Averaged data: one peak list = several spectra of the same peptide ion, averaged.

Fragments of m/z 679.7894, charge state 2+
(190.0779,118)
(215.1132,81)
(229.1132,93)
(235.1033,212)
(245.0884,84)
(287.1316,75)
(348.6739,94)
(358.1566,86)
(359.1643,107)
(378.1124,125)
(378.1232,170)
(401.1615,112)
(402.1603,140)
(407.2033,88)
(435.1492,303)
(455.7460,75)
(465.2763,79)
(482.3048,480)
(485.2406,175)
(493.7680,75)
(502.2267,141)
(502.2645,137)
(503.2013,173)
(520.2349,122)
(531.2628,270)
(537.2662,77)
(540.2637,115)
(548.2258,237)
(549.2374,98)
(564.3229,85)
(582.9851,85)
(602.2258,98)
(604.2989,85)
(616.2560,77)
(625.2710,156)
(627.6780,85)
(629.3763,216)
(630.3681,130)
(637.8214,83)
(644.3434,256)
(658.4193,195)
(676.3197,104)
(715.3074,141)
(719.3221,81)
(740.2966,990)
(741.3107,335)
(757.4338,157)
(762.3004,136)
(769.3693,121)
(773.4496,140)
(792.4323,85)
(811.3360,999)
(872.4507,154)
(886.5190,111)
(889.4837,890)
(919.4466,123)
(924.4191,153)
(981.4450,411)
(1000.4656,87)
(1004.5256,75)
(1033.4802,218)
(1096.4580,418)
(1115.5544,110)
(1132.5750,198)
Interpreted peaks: [(235.1033, "a2"), (245.0884, "b2-H2O"), (378.1232, "b3"), (407.2033, "y3"), (435.1492, "b4"), (520.2349, "y4-H2O"), (548.2258, "b5"), (549.2374, "b5 isotope"), (625.2710, "y5"), (740.2966, "y6"), (741.3107, "y6 isotope"), (811.3360, "y7"), (924.4191, "y8"), (981.4450, "y9"), (1096.4580, "y10")]
Peptide: DFDGLADSMTMR, 0.99
Formula: C55H87N15O21S2
Monoisotopic mass: 1357.5642 Da
Bond coverage: 7 of 11
Order not shown by the fragments: D1-F2, S8-M9, T10-R12

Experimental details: The origin of the sample is Zea mays. Acquired with CID fragmentation.